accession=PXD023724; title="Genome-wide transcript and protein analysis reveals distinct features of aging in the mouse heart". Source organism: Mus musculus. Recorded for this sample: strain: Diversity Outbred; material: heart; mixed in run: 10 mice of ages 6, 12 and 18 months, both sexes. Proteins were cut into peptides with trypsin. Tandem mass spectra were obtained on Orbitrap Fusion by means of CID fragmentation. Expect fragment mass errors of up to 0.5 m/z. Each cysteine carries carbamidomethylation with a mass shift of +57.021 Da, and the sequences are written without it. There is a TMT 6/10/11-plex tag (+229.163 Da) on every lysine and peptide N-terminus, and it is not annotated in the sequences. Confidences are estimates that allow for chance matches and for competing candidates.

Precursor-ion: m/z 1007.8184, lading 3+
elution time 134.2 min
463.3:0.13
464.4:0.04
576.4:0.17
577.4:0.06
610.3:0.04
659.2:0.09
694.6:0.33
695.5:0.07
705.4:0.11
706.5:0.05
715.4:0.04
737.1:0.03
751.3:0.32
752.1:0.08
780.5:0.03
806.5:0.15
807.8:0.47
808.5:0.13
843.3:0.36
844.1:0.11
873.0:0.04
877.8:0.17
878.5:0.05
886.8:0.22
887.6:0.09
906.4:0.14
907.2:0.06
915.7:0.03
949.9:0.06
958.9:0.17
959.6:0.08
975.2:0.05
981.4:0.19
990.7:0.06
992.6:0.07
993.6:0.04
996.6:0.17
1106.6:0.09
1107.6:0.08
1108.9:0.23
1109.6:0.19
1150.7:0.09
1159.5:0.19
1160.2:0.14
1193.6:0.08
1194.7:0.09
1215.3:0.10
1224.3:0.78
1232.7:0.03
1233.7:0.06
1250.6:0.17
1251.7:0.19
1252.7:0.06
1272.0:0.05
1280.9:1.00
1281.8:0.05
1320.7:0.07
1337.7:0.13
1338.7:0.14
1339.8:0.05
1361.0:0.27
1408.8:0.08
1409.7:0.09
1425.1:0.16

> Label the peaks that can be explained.
b13²⁺ (807.8) | b14²⁺ (843.3) | b11²⁺ (694.6) | b12²⁺ (751.3) | b19²⁺ (1108.9) | b15²⁺ (886.8) | b20²⁺ (1159.5) | y10 (1250.6) | y4 (576.4) | b17²⁺ (958.9) | y6 (806.5) | y3 (463.3) | y11 (1337.7) | y5 (705.4) | y8 (1106.6) | b10²⁺ (659.2) | y9 (1193.6) | y12 (1408.8) | y8 isotope (1107.6) | y11-NH3 (1320.7) | y4 isotope (577.4) | y5 isotope (706.5) | y3 isotope (464.4) | b4 (610.3)

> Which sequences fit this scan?
GHDAPM(ox)IAYDALLASGSNWTELCQR
Estimated confidence: confident

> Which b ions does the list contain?
b4, b10, b11, b12, b13, b14, b15, b17, b19 and b20.

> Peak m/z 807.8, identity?
For m/z 807.8, the assignment is b13²⁺: the first 13 residues (GHDAPMIAYDALL), charge 2+.

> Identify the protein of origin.
Inactive ADP-ribosyltransferase ARH2 (Adprhl1, Q8BGK2), residues 272 to 296.